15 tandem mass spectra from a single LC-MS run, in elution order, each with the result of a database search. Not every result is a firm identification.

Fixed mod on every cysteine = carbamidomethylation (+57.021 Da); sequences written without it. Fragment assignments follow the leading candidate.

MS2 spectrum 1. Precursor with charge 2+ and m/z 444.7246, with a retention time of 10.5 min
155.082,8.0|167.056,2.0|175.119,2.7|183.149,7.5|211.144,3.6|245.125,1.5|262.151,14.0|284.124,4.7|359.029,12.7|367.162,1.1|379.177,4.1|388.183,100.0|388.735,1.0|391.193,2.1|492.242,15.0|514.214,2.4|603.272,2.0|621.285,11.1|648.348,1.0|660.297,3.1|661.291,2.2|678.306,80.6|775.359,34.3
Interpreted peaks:
| m/z | ion |
|---|---|
| 155.082 | internal PG |
| 175.119 | y(1) |
| 183.149 | a(2) |
| 211.144 | b(2) |
| 245.125 | y(2)-NH3 |
| 262.151 | y(2) |
| 284.124 | internal PGE |
| 379.177 | y(7)-H2O++ |
| 388.183 | y(7)++ |
| 391.193 | y(3) |
| 492.242 | y(4) |
| 514.214 | internal PGETE |
| 603.272 | y(5)-H2O |
| 621.285 | y(5) |
| 660.297 | y(6)-H2O |
| 678.306 | y(6) |
| 775.359 | y(7) |
Plausible peptides: {"LPGETESR": 0.99}
Mods: none; Precursor mass error: -0.2 ppm; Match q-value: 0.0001

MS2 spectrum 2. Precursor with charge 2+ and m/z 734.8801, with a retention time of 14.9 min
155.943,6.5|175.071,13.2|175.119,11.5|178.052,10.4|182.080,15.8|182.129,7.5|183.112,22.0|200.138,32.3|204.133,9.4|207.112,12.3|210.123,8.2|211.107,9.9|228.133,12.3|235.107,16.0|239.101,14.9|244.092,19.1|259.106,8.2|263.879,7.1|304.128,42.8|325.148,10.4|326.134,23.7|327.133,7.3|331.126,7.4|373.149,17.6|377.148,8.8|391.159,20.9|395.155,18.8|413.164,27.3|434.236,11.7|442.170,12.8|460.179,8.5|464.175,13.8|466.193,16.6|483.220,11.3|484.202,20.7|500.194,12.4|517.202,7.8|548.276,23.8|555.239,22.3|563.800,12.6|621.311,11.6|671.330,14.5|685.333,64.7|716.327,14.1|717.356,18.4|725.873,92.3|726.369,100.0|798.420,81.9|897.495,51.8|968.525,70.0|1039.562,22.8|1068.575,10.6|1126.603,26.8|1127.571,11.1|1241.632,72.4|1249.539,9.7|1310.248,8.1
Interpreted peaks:
| m/z | ion |
|---|---|
| 175.119 | y(1) |
| 200.138 | a(2) |
| 210.123 | b(2)-H2O |
| 211.107 | b(2)-NH3 |
| 228.133 | b(2) |
| 325.148 | b(3)-H2O |
| 326.134 | b(3)-NH3 |
| 413.164 | b(4)-NH3 |
| 434.236 | y(4) |
| 483.220 | b(5)-H2O |
| 484.202 | b(5)-NH3 |
| 548.276 | y(5) |
| 555.239 | b(6)-NH3 |
| 563.800 | y(11)++ |
| 621.311 | y(12)++ |
| 671.330 | b(7) |
| 685.333 | y(6) |
| 725.873 | precursor-H2O++ |
| 726.369 | precursor-NH3++ |
| 798.420 | y(7) |
| 897.495 | y(8) |
| 968.525 | y(9) |
| 1039.562 | y(10) |
| 1126.603 | y(11) |
| 1241.632 | y(12) |
Plausible peptides: {"QVDSAAVLHNASTR": 0.99}
Mods: none; Precursor mass error: +1.8 ppm; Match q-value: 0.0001

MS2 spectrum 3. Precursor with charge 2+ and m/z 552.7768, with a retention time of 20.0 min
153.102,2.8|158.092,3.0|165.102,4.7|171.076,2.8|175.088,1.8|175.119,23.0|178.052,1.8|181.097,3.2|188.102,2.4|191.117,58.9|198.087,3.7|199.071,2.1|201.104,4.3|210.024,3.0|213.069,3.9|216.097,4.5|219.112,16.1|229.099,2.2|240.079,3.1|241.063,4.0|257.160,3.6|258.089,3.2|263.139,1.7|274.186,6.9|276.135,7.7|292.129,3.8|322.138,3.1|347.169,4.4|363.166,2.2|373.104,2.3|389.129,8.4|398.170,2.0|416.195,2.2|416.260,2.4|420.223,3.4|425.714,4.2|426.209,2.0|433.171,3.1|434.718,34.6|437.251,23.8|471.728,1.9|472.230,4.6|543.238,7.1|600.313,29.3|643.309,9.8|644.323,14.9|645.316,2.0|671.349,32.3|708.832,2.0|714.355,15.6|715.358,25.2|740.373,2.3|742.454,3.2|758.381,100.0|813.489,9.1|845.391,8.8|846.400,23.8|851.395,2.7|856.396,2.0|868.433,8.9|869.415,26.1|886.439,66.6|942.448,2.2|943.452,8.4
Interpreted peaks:
| m/z | ion |
|---|---|
| 158.092 | y(1)-NH3 |
| 175.119 | y(1) |
| 188.102 | internal QS-CO |
| 191.117 | a(2) |
| 198.087 | internal QS-H2O |
| 201.104 | b(2)-H2O |
| 216.097 | internal QS |
| 219.112 | b(2) |
| 257.160 | y(2)-NH3 |
| 263.139 | internal YV |
| 274.186 | y(2) |
| 276.135 | internal FQ |
| 322.138 | internal SAY |
| 347.169 | b(3) |
| 363.166 | internal FQS |
| 398.170 | internal AYY |
| 416.195 | b(4)-H2O |
| 420.223 | y(3)-NH3 |
| 434.718 | y(7)-H2O++ |
| 437.251 | y(3) |
| 600.313 | y(4) |
| 671.349 | y(5) |
| 740.373 | y(6)-H2O |
| 758.381 | y(6) |
| 868.433 | y(7)-H2O |
| 869.415 | y(7)-NH3 |
| 886.439 | y(7) |
Plausible peptides: {"AFQSAYYVR": 0.99}
Mods: none; Precursor mass error: -0.9 ppm; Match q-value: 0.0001; Protein: Aquaporin PIP2-4 (LOC104229290, A0A1U7WNQ1)
Another precursor seems to contribute: CPMAGTFYR [z=2] - b(2) 258.089, b(3) 389.129, y(6) 714.355, y(7) 845.391, y(8) 942.448

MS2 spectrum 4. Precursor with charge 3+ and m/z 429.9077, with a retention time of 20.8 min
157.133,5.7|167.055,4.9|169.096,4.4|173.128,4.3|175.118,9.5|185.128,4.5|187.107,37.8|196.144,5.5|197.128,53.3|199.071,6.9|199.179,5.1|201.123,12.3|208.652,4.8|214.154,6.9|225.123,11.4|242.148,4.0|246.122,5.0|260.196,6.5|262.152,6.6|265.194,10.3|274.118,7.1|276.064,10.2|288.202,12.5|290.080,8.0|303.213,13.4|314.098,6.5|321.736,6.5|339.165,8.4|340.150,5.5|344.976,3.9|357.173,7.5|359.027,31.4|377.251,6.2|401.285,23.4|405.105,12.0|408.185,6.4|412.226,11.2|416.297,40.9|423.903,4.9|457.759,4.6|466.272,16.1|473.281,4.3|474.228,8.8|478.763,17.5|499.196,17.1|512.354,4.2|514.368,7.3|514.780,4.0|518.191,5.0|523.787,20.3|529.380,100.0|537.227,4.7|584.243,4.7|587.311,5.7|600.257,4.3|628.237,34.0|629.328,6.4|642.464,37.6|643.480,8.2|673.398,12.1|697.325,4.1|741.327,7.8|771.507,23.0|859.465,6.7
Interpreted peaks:
| m/z | ion |
|---|---|
| 208.652 | y(3)++ |
| 214.154 | a(2) |
| 225.123 | b(2)-NH3 |
| 242.148 | b(2) |
| 265.194 | y(4)++ |
| 276.064 | internal DC |
| 290.080 | internal CE |
| 303.213 | y(2) |
| 321.736 | y(5)++ |
| 339.165 | b(3)-H2O |
| 340.150 | b(3)-NH3 |
| 357.173 | b(3) |
| 377.251 | y(6)-H2O++ |
| 405.105 | internal DCE |
| 416.297 | y(3) |
| 423.903 | precursor-H2O+++ |
| 457.759 | y(7)-NH3++ |
| 466.272 | y(7)++ |
| 499.196 | b(4)-H2O |
| 512.354 | y(4)-NH3 |
| 514.780 | y(8)-H2O++ |
| 518.191 | internal LDCE |
| 523.787 | y(8)++ |
| 529.380 | y(4) |
| 628.237 | b(5)-H2O |
| 642.464 | y(5) |
| 741.327 | b(6)-H2O |
| 771.507 | y(6) |
Plausible peptides: {"QLDCEILIRK": 0.99}
Mods: only the fixed ones; Precursor mass error: -0.3 ppm; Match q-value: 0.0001

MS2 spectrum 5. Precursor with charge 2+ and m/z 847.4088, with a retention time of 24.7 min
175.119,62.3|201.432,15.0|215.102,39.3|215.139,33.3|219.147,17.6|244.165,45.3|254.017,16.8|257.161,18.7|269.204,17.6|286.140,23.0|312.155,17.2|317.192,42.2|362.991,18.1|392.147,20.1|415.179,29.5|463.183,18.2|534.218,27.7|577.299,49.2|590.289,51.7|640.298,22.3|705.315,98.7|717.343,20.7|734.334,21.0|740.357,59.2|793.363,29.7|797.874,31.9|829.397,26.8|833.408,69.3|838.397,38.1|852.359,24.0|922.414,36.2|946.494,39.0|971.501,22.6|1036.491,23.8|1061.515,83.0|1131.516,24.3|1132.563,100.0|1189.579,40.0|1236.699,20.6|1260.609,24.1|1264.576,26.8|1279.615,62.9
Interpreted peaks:
| m/z | ion |
|---|---|
| 175.119 | y(1) |
| 215.102 | b(2) |
| 286.140 | b(3) |
| 317.192 | y(3) |
| 415.179 | b(4) |
| 463.183 | internal DAEF |
| 590.289 | y(6) |
| 705.315 | y(7) |
| 740.357 | y(14)++ |
| 797.874 | y(15)++ |
| 833.408 | y(8) |
| 838.397 | precursor-H2O++ |
| 946.494 | y(9) |
| 1061.515 | y(10) |
| 1132.563 | y(11) |
| 1279.615 | y(12) |
Plausible peptides: {"VDAEFADLKDASDAAR": 0.99}
Mods: none; Precursor mass error: +4.5 ppm; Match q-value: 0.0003

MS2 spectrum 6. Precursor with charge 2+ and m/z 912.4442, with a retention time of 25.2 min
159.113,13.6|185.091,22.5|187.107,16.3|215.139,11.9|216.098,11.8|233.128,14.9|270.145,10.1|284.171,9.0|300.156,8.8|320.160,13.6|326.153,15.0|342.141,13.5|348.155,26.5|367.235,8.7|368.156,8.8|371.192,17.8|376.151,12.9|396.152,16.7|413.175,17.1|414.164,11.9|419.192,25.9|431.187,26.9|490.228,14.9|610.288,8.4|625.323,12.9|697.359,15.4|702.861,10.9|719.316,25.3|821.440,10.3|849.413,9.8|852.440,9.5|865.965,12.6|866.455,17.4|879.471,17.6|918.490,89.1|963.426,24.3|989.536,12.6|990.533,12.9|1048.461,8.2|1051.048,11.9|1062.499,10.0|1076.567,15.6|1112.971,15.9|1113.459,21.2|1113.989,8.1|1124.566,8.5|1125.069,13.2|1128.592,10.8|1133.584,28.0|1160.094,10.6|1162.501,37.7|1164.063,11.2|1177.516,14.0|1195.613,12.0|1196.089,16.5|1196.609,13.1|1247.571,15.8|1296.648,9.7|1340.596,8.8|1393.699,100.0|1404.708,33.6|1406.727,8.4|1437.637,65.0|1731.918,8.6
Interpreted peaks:
| m/z | ion |
|---|---|
| 216.098 | internal GSA |
| 342.141 | b(4)-H2O |
| 413.175 | b(5)-H2O |
| 414.164 | b(5)-NH3 |
| 431.187 | b(5) |
| 625.323 | y(5) |
| 697.359 | y(13)++ |
| 821.440 | y(7) |
| 918.490 | y(8) |
| 989.536 | y(9) |
| 990.533 | y(9) isotope |
| 1076.567 | y(10) |
| 1133.584 | y(11) |
| 1296.648 | y(12) |
| 1393.699 | y(13) |
Plausible peptides: {"SGSQAPYGSAPPVTFTEK": 0.90}
Mods: none; Precursor mass error: +0.1 ppm; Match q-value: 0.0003

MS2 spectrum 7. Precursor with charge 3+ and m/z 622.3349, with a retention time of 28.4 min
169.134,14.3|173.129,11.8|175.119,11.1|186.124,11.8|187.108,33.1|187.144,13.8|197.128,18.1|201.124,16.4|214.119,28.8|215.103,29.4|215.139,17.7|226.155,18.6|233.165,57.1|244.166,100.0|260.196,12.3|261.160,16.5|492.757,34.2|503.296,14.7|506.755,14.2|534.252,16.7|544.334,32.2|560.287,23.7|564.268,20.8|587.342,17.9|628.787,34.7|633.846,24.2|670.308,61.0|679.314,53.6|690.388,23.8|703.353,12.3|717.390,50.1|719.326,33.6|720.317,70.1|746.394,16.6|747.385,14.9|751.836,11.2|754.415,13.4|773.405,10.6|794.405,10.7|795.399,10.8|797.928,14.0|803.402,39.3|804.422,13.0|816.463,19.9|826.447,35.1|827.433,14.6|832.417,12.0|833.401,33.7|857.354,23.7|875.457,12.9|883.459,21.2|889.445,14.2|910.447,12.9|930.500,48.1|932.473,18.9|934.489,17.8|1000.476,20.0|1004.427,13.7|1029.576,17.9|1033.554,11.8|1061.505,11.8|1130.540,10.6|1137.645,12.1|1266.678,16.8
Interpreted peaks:
| m/z | ion |
|---|---|
| 186.124 | a(2) |
| 214.119 | b(2) |
| 260.196 | y(2) |
| 633.846 | y(11)++ |
| 690.388 | y(12)++ |
| 754.415 | y(13)++ |
| 794.405 | b(15)-H2O++ |
| 797.928 | y(14)++ |
| 803.402 | b(15)++ |
| 826.447 | y(15)++ |
| 883.459 | y(16)++ |
| 1137.645 | y(10) |
| 1266.678 | y(11) |
Plausible peptides: {"VNGSQIETAARPYAFIK": 0.99}
Mods: none; Precursor mass error: -0.8 ppm; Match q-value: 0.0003

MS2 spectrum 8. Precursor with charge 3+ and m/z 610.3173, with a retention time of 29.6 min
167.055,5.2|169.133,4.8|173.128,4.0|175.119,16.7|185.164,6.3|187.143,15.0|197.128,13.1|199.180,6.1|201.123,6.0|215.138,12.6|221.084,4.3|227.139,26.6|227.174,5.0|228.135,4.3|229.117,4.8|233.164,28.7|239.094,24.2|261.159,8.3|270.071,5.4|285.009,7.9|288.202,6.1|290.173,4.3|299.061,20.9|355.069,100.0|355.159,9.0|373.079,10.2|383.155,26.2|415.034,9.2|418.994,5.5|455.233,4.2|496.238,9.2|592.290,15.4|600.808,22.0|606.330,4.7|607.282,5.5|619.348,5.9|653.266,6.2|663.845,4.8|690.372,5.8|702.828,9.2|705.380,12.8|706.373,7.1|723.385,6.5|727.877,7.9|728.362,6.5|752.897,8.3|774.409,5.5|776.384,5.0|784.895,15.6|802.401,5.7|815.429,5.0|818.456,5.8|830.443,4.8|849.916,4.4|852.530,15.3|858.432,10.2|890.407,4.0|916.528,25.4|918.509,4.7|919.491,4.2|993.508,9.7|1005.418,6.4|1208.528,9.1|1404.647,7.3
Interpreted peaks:
| m/z | ion |
|---|---|
| 175.119 | y(1) |
| 233.164 | a(2) |
| 261.159 | b(2) |
| 606.330 | y(11)++ |
| 663.845 | y(12)++ |
| 727.877 | y(14)++ |
| 752.897 | y(15)-CH4SO++ |
| 776.384 | y(15)-NH3++ |
| 784.895 | y(15)++ |
| 849.916 | y(16)-NH3++ |
| 852.530 | y(8)-CH4SO |
| 858.432 | y(16)++ |
| 916.528 | y(8) |
Plausible peptides: {"LFNGADASHPGIILM[+15.9949]TR": 0.90}
Mods: oxidation on M15; Precursor mass error: -0.0 ppm; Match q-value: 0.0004

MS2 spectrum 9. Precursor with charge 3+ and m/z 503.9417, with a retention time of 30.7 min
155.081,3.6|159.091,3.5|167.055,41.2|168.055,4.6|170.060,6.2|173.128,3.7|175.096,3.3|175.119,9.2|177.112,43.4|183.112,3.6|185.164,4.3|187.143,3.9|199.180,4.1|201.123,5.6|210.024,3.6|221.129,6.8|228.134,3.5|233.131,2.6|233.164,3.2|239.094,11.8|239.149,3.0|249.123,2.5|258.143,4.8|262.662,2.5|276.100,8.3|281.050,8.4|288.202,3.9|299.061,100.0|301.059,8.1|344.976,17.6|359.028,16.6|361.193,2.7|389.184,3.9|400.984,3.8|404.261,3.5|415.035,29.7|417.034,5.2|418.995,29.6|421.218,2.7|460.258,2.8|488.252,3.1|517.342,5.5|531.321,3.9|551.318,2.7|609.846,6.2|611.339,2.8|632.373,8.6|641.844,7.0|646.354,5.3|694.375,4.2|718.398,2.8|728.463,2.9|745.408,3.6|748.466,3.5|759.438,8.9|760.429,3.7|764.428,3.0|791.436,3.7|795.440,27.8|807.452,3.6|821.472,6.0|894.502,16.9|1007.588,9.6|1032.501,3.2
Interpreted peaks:
| m/z | ion |
|---|---|
| 175.119 | y(1) |
| 228.134 | b(3) |
| 404.261 | y(3) |
| 517.342 | y(4) |
| 609.846 | y(11)-CH4SO++ |
| 632.373 | y(5) |
| 641.844 | y(11)++ |
| 795.440 | y(6) |
| 894.502 | y(7) |
| 1007.588 | y(8) |
Plausible peptides: {"GAVGAM[+15.9949]LVYDITKR": 0.70, "GAVGAM[+15.9949]LVYDLTKR": 0.30}
Mass alone cannot separate the I and L versions.

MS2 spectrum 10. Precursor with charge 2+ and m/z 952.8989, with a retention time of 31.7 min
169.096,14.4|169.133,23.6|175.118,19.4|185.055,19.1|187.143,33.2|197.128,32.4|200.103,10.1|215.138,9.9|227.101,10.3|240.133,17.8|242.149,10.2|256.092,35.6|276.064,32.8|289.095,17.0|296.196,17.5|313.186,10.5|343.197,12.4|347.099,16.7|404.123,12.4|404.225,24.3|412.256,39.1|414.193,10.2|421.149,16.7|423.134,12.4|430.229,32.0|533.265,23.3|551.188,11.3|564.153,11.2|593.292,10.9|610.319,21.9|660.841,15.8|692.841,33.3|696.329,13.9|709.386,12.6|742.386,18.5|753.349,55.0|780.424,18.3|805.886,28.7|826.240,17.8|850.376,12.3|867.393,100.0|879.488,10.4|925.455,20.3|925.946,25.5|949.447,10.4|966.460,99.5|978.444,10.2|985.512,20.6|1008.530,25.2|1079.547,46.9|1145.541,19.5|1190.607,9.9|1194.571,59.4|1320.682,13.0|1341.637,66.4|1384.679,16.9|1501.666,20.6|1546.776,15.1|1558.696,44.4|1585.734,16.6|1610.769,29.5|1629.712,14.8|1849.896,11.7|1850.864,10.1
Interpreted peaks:
| m/z | ion |
|---|---|
| 175.118 | y(1) |
| 276.064 | b(2) |
| 289.095 | internal CAG |
| 347.099 | b(3) |
| 404.123 | b(4) |
| 404.225 | y(3) |
| 423.134 | internal CFD |
| 533.265 | y(4) |
| 564.153 | b(5) |
| 696.329 | y(5) |
| 753.349 | y(6) |
| 826.240 | b(7) |
| 867.393 | y(7) |
| 966.460 | y(8) |
| 1079.547 | y(9) |
| 1194.571 | y(10) |
| 1341.637 | y(11) |
| 1501.666 | y(12) |
| 1558.696 | y(13) |
| 1629.712 | y(14) |
Plausible peptides: {"DCAGCFDIVNGYETQR": 0.99}
Mods: only the fixed ones; Precursor mass error: +0.2 ppm; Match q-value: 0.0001; Protein: Uncharacterized protein LOC104248856 (LOC104248856, A0A1U7YHB2)

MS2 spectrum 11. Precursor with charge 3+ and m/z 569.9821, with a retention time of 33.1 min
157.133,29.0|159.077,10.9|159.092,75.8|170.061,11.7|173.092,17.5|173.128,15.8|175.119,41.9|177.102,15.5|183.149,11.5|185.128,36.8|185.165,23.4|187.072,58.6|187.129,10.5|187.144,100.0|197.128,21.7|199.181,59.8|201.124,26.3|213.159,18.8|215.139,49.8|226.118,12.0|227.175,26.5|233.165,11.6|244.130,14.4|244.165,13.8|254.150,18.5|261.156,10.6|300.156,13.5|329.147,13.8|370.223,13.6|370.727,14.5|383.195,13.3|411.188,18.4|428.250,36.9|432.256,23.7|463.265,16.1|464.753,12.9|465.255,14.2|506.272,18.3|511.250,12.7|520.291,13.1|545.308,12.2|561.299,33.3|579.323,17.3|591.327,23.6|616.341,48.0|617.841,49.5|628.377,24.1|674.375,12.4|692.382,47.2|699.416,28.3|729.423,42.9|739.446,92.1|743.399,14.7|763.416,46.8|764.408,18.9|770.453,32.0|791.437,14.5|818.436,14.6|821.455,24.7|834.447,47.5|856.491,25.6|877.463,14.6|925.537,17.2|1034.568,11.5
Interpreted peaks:
| m/z | ion |
|---|---|
| 175.119 | y(1) |
| 187.129 | y(3)++ |
| 187.144 | a(2) |
| 197.128 | b(2)-H2O |
| 215.139 | b(2) |
| 226.118 | internal AAT-H2O |
| 244.130 | internal AAT |
| 520.291 | y(4) |
| 591.327 | y(5) |
| 628.377 | y(6)-CH4SO |
| 674.375 | b(7) |
| 692.382 | y(6) |
| 699.416 | y(7)-CH4SO |
| 743.399 | b(8)-H2O |
| 763.416 | y(7) |
| 770.453 | y(8)-CH4SO |
| 834.447 | y(8) |
| 856.491 | b(9)-H2O |
| 1034.568 | y(10) |
Plausible peptides: {"TIISSTASIAATAM[+15.9949]VVR": 0.99}
Mods: oxidation on M14; Precursor mass error: +0.5 ppm; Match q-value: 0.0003; Protein: AAA-ATPase At3g50940 (LOC107777233, A0A1S3YKD5)

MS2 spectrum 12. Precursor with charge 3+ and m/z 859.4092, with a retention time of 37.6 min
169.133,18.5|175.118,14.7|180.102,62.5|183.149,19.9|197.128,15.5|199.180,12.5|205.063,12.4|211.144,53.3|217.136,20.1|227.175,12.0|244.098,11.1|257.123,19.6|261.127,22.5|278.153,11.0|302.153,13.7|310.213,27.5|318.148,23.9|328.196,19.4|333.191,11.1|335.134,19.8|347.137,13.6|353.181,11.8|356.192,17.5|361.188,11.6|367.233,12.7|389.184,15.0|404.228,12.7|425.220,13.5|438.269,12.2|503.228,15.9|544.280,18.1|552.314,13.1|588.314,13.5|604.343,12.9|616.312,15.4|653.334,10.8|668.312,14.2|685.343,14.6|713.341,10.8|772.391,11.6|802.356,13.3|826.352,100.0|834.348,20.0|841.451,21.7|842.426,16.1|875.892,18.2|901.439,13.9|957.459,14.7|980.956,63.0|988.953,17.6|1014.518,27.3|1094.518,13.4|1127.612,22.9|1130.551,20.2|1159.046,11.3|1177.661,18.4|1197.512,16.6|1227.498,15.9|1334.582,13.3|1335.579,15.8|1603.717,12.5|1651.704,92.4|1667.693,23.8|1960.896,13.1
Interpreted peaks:
| m/z | ion |
|---|---|
| 197.128 | b(2)-CH4SO |
| 257.123 | internal GAAG |
| 261.127 | b(2) |
| 278.153 | y(2) |
| 310.213 | internal VPL |
| 318.148 | b(3) |
| 347.137 | internal M[+15.9949]GAA |
| 361.188 | a(4) |
| 367.233 | internal GVPL |
| 389.184 | b(4) |
| 425.220 | y(3) |
| 552.314 | b(7)-CH4SO |
| 588.314 | a(7) |
| 616.312 | b(7) |
| 653.334 | y(5) |
| 826.352 | y(14)++ |
| 875.892 | y(15)++ |
| 980.956 | y(17)++ |
| 1094.518 | y(20)++ |
| 1197.512 | y(10) |
| 1334.582 | y(11) |
| 1335.579 | y(11) isotope |
| 1651.704 | y(14) |
| 1960.896 | y(17) |
Plausible peptides: {"IM[+15.9949]GAAGVPLVPGYHGDEQDIDFMK": 0.90}
Mods: oxidation on M2; Precursor mass error: -1.1 ppm; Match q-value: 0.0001

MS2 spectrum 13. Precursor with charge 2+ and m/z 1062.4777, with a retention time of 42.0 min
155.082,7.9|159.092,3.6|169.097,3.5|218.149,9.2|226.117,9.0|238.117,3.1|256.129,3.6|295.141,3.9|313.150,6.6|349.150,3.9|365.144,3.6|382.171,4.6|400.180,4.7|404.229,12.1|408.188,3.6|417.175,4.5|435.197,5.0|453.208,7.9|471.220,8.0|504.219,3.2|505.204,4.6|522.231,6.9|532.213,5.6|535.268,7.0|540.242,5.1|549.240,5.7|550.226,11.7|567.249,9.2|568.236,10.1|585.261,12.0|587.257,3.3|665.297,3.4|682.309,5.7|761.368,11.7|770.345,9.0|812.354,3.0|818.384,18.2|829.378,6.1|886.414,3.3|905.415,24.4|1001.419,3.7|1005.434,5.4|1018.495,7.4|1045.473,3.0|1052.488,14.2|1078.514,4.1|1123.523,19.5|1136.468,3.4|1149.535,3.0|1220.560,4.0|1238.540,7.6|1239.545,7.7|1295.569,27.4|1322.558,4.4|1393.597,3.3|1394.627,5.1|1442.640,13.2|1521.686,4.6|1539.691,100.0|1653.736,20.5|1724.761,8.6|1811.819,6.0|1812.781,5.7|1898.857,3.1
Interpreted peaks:
| m/z | ion |
|---|---|
| 155.082 | b(2) |
| 159.092 | W immonium |
| 169.097 | internal PA |
| 218.149 | y(2) |
| 226.117 | b(3) |
| 238.117 | internal PAS-H2O |
| 256.129 | internal PAS |
| 295.141 | b(4)-H2O |
| 313.150 | b(4) |
| 382.171 | b(5)-H2O |
| 400.180 | b(5) |
| 404.229 | y(3) |
| 417.175 | internal PFGD |
| 453.208 | b(6)-H2O |
| 471.220 | b(6) |
| 535.268 | y(4) |
| 567.249 | b(7)-H2O |
| 568.236 | b(7)-NH3 |
| 585.261 | b(7) |
| 665.297 | b(8)-NH3 |
| 682.309 | b(8) |
| 761.368 | y(6) |
| 770.345 | y(14)++ |
| 812.354 | b(9)-NH3 |
| 818.384 | y(7) |
| 829.378 | b(9) |
| 886.414 | b(10) |
| 905.415 | y(8) |
| 1001.419 | b(11) |
| 1052.488 | y(9) |
| 1123.523 | y(10) |
| 1220.560 | y(11)-H2O |
| 1238.540 | y(11) |
| 1239.545 | y(11) isotope |
| 1295.569 | y(12) |
| 1442.640 | y(13) |
| 1521.686 | y(14)-H2O |
| 1539.691 | y(14) |
| 1653.736 | y(15) |
| 1724.761 | y(16) |
| 1811.819 | y(17) |
| 1898.857 | y(18) |
Plausible peptides: {"GPASSANPFGDAFSGPEMWAK": 0.99}
Mods: none; Precursor mass error: -0.5 ppm; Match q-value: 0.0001

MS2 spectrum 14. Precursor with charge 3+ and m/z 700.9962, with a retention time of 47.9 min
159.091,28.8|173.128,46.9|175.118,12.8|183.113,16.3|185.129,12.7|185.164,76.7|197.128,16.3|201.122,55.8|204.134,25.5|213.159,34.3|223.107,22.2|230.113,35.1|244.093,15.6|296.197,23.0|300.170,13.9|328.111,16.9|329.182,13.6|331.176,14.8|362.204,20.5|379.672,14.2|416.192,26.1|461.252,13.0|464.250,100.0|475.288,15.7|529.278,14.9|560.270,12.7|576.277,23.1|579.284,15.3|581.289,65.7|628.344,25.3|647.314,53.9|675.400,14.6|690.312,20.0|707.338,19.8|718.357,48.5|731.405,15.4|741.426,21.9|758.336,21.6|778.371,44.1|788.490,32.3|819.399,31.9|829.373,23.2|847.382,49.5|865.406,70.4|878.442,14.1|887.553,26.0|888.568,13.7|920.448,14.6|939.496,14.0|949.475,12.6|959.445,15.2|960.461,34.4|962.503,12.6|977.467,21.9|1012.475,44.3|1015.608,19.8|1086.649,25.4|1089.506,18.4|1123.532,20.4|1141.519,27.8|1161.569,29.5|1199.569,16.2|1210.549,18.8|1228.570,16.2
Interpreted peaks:
| m/z | ion |
|---|---|
| 204.134 | y(2) |
| 328.111 | internal PDD |
| 464.250 | y(4) |
| 579.284 | y(5) |
| 690.312 | y(6)-NH3 |
| 707.338 | y(6) |
| 758.336 | b(7)-H2O |
| 778.371 | y(7) |
| 829.373 | b(8)-H2O |
| 847.382 | b(8) |
| 865.406 | y(8) |
| 960.461 | b(9) |
| 1012.475 | y(9) |
| 1089.506 | b(10) |
| 1141.519 | y(10) |
Plausible peptides: {"SPDDFLTAIEFSAQDPYGK": 0.99}
Mods: none; Precursor mass error: -0.9 ppm; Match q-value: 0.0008
Another precursor seems to contribute: LSIAQVLTVISQK [z=2] - b(2) 201.122, y(3) 362.204, y(4) 475.288, y(6) 675.400, y(7) 788.490, y(8) 887.553, y(9) 1015.608, y(10) 1086.649

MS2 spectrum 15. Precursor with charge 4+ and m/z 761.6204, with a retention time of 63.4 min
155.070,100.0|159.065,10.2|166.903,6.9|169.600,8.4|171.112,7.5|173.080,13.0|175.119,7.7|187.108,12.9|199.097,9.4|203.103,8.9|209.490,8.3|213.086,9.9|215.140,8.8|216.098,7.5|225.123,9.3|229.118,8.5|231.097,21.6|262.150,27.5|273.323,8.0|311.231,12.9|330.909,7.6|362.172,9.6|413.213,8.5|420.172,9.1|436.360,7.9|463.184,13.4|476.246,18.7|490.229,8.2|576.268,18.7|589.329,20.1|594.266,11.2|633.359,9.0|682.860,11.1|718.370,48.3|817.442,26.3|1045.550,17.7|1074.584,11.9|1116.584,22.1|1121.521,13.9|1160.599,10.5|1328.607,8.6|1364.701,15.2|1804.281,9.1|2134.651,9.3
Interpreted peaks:
| m/z | ion |
|---|---|
| 175.119 | y(1) |
| 203.103 | a(2) |
| 213.086 | b(2)-H2O |
| 216.098 | internal SQ |
| 229.118 | internal DL |
| 231.097 | b(2) |
| 262.150 | y(2) |
| 463.184 | b(4)-H2O |
| 476.246 | y(4) |
| 576.268 | b(5)-H2O |
| 589.329 | y(5) |
| 718.370 | y(6) |
| 817.442 | y(7) |
| 1045.550 | y(9) |
| 1116.584 | y(10) |
Plausible peptides: {"TEYSIPDASSIQAFMSQAADLVELVDSR": 0.90}
Mods: none; Precursor mass error: +1.1 ppm; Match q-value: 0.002

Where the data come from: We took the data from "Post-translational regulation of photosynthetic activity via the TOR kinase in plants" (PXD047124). Species of origin: Nicotiana benthamiana. Experimental condition: material: leaf; treatment: biotin labelling; extract: streptavidin enrichment of biotinylated proteins. Proteins were proteolysed with trypsin. Measured on Q Exactive (HCD).